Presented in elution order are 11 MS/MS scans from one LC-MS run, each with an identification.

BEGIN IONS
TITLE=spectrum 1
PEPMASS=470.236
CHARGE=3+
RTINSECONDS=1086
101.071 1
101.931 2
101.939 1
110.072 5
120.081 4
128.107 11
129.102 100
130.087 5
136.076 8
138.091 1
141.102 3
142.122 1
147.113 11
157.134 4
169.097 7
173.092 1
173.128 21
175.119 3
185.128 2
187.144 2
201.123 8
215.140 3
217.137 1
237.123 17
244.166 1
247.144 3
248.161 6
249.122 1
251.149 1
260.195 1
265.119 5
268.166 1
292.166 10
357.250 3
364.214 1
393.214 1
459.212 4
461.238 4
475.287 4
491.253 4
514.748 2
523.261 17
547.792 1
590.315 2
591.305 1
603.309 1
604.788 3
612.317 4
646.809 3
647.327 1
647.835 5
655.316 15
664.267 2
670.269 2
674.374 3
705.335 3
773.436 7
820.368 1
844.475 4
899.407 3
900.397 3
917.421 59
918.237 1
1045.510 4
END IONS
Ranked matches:
#1 VTYKPDDDNLTK	0.99
Assignments: {"147.113": "y1", "248.161": "y2", "475.287": "y4", "590.315": "y5", "705.335": "y6", "820.368": "y7", "917.421": "y8", "459.212": "y8++", "1045.510": "y9", "523.261": "y9++", "604.788": "y10++", "655.316": "y11++", "201.123": "b2", "129.102": "y1-H2O", "130.087": "y1-NH3", "899.407": "y8-H2O", "900.397": "y8-NH3", "514.748": "y9-NH3++", "646.809": "y11-NH3++", "173.128": "a2", "187.144": "int LT-CO", "215.140": "int LT", "237.123": "int TY-CO", "265.119": "int TY", "292.166": "int YK", "393.214": "int TYK", "670.269": "int PDDDNL", "136.076": "Y immonium"}

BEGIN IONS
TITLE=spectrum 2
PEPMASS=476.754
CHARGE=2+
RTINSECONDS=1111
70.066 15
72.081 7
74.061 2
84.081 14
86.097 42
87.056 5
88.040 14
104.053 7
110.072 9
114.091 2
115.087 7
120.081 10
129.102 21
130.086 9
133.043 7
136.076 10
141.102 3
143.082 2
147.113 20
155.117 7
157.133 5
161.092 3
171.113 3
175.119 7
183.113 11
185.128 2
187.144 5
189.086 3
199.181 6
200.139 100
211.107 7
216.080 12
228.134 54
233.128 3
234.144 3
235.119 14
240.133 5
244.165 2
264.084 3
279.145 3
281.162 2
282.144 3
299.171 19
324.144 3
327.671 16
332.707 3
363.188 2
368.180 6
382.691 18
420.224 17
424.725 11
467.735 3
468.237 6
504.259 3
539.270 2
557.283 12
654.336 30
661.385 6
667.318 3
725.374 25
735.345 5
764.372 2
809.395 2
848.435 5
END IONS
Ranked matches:
#1 NLAPHWSK	0.99
Assignments: {"147.113": "y1", "234.144": "y2", "420.224": "y3", "557.283": "y4", "279.145": "y4++", "654.336": "y5", "327.671": "y5++", "725.374": "y6", "363.188": "y6++", "228.134": "b2", "299.171": "b3", "129.102": "y1-H2O", "130.086": "y1-NH3", "539.270": "y4-H2O", "211.107": "b2-NH3", "281.162": "b3-H2O", "282.144": "b3-NH3", "87.056": "a1", "200.139": "a2", "468.237": "p-NH3++", "157.133": "int LA-CO", "185.128": "int LA", "235.119": "int PH", "324.144": "int HW", "70.066": "P immonium", "84.081": "K-NH3 immonium", "86.097": "L/I immonium", "110.072": "H immonium"}

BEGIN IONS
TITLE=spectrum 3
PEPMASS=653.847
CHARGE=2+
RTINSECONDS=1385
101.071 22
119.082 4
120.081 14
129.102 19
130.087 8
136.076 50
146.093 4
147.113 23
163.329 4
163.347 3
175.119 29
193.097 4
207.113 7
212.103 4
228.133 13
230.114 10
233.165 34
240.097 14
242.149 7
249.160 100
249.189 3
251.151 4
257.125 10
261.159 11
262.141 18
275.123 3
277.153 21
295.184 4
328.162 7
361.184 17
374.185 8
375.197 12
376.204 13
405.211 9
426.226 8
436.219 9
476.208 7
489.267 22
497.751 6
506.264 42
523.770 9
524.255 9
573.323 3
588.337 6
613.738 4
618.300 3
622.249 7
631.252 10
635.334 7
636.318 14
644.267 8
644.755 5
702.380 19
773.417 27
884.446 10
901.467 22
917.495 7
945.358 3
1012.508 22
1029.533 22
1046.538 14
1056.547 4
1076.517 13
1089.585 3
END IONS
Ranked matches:
#1 YIQQANVNIDK with an M+1 precursor	0.90
Assignments: {"147.113": "y1", "262.141": "y2", "489.267": "y4", "588.337": "y5", "702.380": "y6", "773.417": "y7", "901.467": "y8", "1029.533": "y9", "277.153": "b2", "405.211": "b3", "129.102": "y1-H2O", "130.087": "y1-NH3", "884.446": "y8-NH3", "1012.508": "y9-NH3", "506.264": "y9-H2O++", "249.160": "a2", "228.133": "int NI", "242.149": "int IQ", "257.125": "int QQ", "328.162": "int QQA", "101.071": "Q immonium", "136.076": "Y immonium"}

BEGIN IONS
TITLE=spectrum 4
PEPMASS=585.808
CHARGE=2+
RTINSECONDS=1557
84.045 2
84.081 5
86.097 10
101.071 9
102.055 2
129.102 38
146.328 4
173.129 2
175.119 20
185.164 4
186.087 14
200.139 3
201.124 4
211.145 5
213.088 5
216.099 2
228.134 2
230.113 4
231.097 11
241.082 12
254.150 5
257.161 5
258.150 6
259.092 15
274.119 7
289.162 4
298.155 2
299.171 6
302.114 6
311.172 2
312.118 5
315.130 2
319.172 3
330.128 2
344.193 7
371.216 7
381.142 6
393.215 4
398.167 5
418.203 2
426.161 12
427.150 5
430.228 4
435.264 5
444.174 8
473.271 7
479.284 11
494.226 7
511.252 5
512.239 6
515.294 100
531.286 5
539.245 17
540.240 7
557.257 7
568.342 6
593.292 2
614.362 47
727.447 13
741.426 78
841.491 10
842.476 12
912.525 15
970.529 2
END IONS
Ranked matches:
#1 EEANIVPVGSR	0.99
Assignments: {"175.119": "y1", "319.172": "y3", "515.294": "y5", "258.150": "y5++", "614.362": "y6", "727.447": "y7", "841.491": "y8", "912.525": "y9", "259.092": "b2", "330.128": "b3", "444.174": "b4", "557.257": "b5", "299.171": "y6-NH3++", "241.082": "b2-H2O", "312.118": "b3-H2O", "426.161": "b4-H2O", "427.150": "b4-NH3", "539.245": "b5-H2O", "102.055": "a1", "231.097": "a2", "186.087": "int AN", "200.139": "int NI-CO", "228.134": "int NI", "254.150": "int PVG", "315.130": "int EAN", "84.045": "E-H2O immonium", "86.097": "L/I immonium"}
Likely co-fragmented peptide: LSQTPLIENR (2+, m/z 585.83): b2 201.124, y2 289.162, y3 418.203, b4 430.228, y4 531.286, y6 741.426, y7 842.476, y8 970.529

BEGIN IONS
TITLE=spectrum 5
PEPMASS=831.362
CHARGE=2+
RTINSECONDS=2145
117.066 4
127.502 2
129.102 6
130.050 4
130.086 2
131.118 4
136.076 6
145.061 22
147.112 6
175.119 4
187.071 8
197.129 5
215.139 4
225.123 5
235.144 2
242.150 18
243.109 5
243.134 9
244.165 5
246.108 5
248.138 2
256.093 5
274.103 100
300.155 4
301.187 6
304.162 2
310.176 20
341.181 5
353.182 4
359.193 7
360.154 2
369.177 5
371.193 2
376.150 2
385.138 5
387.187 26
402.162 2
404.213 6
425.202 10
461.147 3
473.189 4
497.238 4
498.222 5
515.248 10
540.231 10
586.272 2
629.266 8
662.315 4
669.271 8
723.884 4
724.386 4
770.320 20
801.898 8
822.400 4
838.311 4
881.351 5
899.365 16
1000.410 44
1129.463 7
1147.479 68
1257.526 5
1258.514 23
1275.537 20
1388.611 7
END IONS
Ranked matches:
#1 SGELQFTETEDDYK	0.99
Assignments: {"147.112": "y1", "310.176": "y2", "425.202": "y3", "540.231": "y4", "669.271": "y5", "770.320": "y6", "899.365": "y7", "1000.410": "y8", "1147.479": "y9", "1275.537": "y10", "1388.611": "y11", "145.061": "b2", "274.103": "b3", "387.187": "b4", "515.248": "b5", "662.315": "b6", "129.102": "y1-H2O", "130.086": "y1-NH3", "881.351": "y7-H2O", "1129.463": "y9-H2O", "1257.526": "y10-H2O", "1258.514": "y10-NH3", "629.266": "y10-H2O++", "256.093": "b3-H2O", "369.177": "b4-H2O", "497.238": "b5-H2O", "498.222": "b5-NH3", "117.066": "a2", "246.108": "a3", "359.193": "a4", "187.071": "int GE", "215.139": "int EL-CO", "225.123": "int EL-H2O", "242.150": "int LQ", "243.134": "int EL", "300.155": "int GEL", "353.182": "int ELQ-H2O", "371.193": "int ELQ", "136.076": "Y immonium"}

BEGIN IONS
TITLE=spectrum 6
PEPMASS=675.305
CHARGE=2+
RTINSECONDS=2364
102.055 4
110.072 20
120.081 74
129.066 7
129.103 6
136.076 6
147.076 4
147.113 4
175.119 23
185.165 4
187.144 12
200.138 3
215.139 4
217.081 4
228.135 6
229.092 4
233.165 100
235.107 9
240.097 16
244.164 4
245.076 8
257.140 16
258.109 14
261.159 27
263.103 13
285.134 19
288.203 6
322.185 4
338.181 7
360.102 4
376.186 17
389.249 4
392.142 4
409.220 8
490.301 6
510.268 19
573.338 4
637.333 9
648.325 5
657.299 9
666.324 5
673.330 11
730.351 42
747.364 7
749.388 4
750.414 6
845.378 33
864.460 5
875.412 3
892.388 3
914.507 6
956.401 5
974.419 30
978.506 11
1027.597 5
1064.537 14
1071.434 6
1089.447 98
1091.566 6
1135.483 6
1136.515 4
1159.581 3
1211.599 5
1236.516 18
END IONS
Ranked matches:
#1 LFDEDGYTAYR	0.99
Assignments: {"175.119": "y1", "338.181": "y2", "409.220": "y3", "510.268": "y4", "673.330": "y5", "730.351": "y6", "845.378": "y7", "974.419": "y8", "1089.447": "y9", "1236.516": "y10", "261.159": "b2", "376.186": "b3", "1071.434": "y9-H2O", "233.165": "a2", "217.081": "int DE-CO", "235.107": "int AY", "245.076": "int DE", "263.103": "int FD", "360.102": "int DED", "392.142": "int FDE", "102.055": "E immonium", "120.081": "F immonium", "136.076": "Y immonium"}

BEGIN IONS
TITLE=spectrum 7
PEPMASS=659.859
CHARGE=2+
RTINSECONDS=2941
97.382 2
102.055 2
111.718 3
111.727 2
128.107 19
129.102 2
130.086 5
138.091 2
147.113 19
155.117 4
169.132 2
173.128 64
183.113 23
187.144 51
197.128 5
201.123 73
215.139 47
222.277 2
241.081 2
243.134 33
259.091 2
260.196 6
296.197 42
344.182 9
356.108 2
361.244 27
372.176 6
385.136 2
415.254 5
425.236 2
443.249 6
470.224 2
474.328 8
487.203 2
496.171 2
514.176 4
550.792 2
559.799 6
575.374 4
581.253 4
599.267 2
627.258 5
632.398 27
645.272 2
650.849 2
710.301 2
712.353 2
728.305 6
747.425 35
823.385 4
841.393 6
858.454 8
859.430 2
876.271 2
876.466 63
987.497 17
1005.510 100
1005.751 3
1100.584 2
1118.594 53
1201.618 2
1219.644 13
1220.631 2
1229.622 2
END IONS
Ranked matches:
#1 VTIEEDGTITIK	0.99
Assignments: {"147.113": "y1", "260.196": "y2", "361.244": "y3", "474.328": "y4", "575.374": "y5", "632.398": "y6", "747.425": "y7", "876.466": "y8", "1005.510": "y9", "1118.594": "y10", "559.799": "y10++", "1219.644": "y11", "201.123": "b2", "443.249": "b4", "129.102": "y1-H2O", "130.086": "y1-NH3", "858.454": "y8-H2O", "987.497": "y9-H2O", "1100.584": "y10-H2O", "550.792": "y10-H2O++", "183.113": "b2-H2O", "296.197": "b3-H2O", "425.236": "b4-H2O", "173.128": "a2", "415.254": "a4", "650.849": "p-H2O++", "187.144": "int TI-CO", "197.128": "int TI-H2O", "215.139": "int TI", "241.081": "int EE-H2O", "243.134": "int IE", "259.091": "int EE", "344.182": "int TIE", "372.176": "int IEE", "487.203": "int IEED", "102.055": "E immonium"}

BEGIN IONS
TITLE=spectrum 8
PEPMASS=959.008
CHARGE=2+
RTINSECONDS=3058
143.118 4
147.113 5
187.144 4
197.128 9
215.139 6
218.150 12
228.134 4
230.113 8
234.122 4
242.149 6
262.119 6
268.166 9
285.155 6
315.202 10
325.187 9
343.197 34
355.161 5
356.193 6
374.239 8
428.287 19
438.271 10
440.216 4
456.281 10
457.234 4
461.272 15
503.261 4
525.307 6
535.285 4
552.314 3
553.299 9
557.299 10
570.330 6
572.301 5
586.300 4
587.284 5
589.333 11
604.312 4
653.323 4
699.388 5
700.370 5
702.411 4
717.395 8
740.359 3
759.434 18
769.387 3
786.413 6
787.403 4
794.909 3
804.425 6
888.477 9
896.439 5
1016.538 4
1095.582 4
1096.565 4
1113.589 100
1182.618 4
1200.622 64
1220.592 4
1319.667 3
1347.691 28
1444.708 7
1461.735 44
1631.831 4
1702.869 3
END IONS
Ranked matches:
#1 LTAGINFSPQEGLQSGVAK	0.99
Assignments: {"147.113": "y1", "218.150": "y2", "374.239": "y4", "461.272": "y5", "589.333": "y6", "702.411": "y7", "759.434": "y8", "888.477": "y9", "1016.538": "y10", "1113.589": "y11", "557.299": "y11++", "1200.622": "y12", "1347.691": "y13", "1461.735": "y14", "1631.831": "y16", "1702.869": "y17", "215.139": "b2", "343.197": "b4", "456.281": "b5", "570.330": "b6", "717.395": "b7", "804.425": "b8", "572.301": "y6-NH3", "1095.582": "y11-H2O", "1096.565": "y11-NH3", "1182.618": "y12-H2O", "1444.708": "y14-NH3", "197.128": "b2-H2O", "268.166": "b3-H2O", "325.187": "b4-H2O", "438.271": "b5-H2O", "552.314": "b6-H2O", "553.299": "b6-NH3", "699.388": "b7-H2O", "700.370": "b7-NH3", "786.413": "b8-H2O", "787.403": "b8-NH3", "187.144": "a2", "315.202": "a4", "428.287": "a5", "228.134": "int IN", "230.113": "int TAG", "234.122": "int NF-CO", "242.149": "int LQ", "262.119": "int NF", "285.155": "int GIN", "355.161": "int PQE", "356.193": "int AGIN", "653.323": "int PQEGLQ"}

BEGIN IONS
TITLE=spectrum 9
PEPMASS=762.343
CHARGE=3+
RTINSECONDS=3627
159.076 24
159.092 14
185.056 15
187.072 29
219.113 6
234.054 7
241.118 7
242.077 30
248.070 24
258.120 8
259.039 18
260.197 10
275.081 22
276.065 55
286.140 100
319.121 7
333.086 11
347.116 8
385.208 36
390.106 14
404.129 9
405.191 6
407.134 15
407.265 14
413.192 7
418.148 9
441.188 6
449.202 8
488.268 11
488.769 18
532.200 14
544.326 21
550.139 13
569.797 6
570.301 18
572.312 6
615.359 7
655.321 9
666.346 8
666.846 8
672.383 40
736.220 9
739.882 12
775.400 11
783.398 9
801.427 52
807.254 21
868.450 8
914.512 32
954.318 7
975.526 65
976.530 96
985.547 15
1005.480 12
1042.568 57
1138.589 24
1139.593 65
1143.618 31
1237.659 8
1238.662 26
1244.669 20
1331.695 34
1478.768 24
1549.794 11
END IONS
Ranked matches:
#1 DC[Carbamidomethyl]GGC[Carbamidomethyl]WAFSTTGAIEGAHFIK	0.99
Assignments: {"260.197": "y2", "407.265": "y3", "544.326": "y4", "615.359": "y5", "672.383": "y6", "801.427": "y7", "914.512": "y8", "985.547": "y9", "1042.568": "y10", "1143.618": "y11", "572.312": "y11++", "1244.669": "y12", "1331.695": "y13", "666.346": "y13++", "1478.768": "y14", "739.882": "y14++", "1549.794": "y15", "775.400": "y15++", "868.450": "y16++", "1005.480": "y19++", "276.065": "b2", "333.086": "b3", "390.106": "b4", "550.139": "b5", "736.220": "b6", "807.254": "b7", "954.318": "b8", "248.070": "a2", "159.076": "int TG", "219.113": "int AF", "275.081": "int C[Carbamidomethyl]GG", "319.121": "int C[Carbamidomethyl]W-CO", "347.116": "int C[Carbamidomethyl]W", "405.191": "int WAF", "413.192": "int GAHF", "159.092": "W immonium", "666.846": "y13++ isotope"}
Likely co-fragmented peptide: DAVVYPVQVTFER (2+, m/z 761.90): b2 187.072, b3 286.140, b4 385.208, y8 975.526, y9 1138.589, y10 1237.659

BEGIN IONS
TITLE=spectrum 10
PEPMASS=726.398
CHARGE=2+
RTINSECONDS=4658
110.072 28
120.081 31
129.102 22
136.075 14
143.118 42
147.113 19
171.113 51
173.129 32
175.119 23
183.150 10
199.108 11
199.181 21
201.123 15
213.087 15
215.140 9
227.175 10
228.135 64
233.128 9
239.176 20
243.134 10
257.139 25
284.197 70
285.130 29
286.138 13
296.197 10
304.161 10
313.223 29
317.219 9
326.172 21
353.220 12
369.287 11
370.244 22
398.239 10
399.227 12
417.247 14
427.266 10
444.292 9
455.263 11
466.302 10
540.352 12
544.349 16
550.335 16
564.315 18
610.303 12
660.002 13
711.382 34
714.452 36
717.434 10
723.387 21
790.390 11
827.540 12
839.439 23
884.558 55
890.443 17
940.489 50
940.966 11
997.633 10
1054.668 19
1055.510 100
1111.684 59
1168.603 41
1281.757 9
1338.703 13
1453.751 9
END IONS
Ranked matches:
#1 LGLLDTQFFLER	0.99
Assignments: {"175.119": "y1", "304.161": "y2", "417.247": "y3", "564.315": "y4", "711.382": "y5", "839.439": "y6", "940.489": "y7", "1055.510": "y8", "1168.603": "y9", "1338.703": "y11", "171.113": "b2", "284.197": "b3", "143.118": "a2", "399.227": "int GLLD", "120.081": "F immonium"}

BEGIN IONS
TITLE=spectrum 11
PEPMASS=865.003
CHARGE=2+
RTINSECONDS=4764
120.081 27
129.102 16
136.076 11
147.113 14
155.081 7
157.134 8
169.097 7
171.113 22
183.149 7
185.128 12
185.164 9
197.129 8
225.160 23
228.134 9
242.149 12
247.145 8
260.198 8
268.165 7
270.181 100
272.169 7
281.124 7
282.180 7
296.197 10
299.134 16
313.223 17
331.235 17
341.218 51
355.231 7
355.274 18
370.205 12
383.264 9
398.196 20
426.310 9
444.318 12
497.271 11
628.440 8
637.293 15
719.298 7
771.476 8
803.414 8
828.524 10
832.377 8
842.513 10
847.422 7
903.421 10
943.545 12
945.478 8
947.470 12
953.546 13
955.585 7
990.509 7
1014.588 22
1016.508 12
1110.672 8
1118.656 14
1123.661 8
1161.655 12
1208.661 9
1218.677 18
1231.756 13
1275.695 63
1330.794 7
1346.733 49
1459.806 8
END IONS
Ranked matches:
#1 IGVIAGGFADAEALIALK	0.90
Assignments: {"147.113": "y1", "260.198": "y2", "331.235": "y3", "444.318": "y4", "628.440": "y6", "828.524": "y8", "943.545": "y9", "1014.588": "y10", "1161.655": "y11", "1218.677": "y12", "1275.695": "y13", "1346.733": "y14", "1459.806": "y15", "171.113": "b2", "270.181": "b3", "383.264": "b4", "129.102": "y1-H2O", "313.223": "y3-H2O", "426.310": "y4-H2O", "157.134": "int IA-CO", "185.128": "int IA", "242.149": "int IAG", "341.218": "int GVIA", "120.081": "F immonium"}

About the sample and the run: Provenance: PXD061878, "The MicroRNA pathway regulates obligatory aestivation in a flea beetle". The sample derives from Psylliodes chrysocephalus. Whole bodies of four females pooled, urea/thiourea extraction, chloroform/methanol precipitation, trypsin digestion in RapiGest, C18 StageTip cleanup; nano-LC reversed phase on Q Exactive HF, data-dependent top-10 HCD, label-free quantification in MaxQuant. Sample details: material: whole body, adult females (pool of 4). Enzymatic digestion was performed using trypsin. The peptide ions were fragmented by HCD.